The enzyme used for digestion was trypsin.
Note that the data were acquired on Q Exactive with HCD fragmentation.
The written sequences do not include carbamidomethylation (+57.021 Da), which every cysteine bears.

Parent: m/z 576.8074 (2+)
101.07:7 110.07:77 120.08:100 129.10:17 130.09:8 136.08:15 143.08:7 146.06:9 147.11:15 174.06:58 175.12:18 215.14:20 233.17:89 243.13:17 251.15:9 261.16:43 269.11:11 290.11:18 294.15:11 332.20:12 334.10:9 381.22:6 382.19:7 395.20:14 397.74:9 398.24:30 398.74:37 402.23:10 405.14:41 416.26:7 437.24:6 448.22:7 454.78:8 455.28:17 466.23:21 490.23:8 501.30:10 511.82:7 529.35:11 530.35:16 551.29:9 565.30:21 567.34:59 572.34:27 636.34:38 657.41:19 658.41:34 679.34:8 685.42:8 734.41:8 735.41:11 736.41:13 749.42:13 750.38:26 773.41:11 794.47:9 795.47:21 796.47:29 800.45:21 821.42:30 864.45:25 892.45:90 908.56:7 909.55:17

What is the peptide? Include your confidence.
FLAAAQQEFK, 0.99

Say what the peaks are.
101.07: immonium Q | 120.08: immonium F | 129.10: y1-18 | 130.09: y1-17 | 147.11: y1 | 233.17: a2 | 261.16: b2 | 332.20: b3 | 551.29: y4 | 679.34: y5 | 750.38: y6 | 821.42: y7 | 892.45: y8

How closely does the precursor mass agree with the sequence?
The deviation from the calculated m/z of 576.8060 is +2.4 ppm.

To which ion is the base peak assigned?
The ion at m/z 120.08 is immonium F, corresponding to the immonium ion of phenylalanine.

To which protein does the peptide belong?
GDP-mannose pyrophosphorylase A (GMPPA, F1NYN9, Gallus gallus), residues 69 to 78.

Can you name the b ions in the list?
b2 and b3.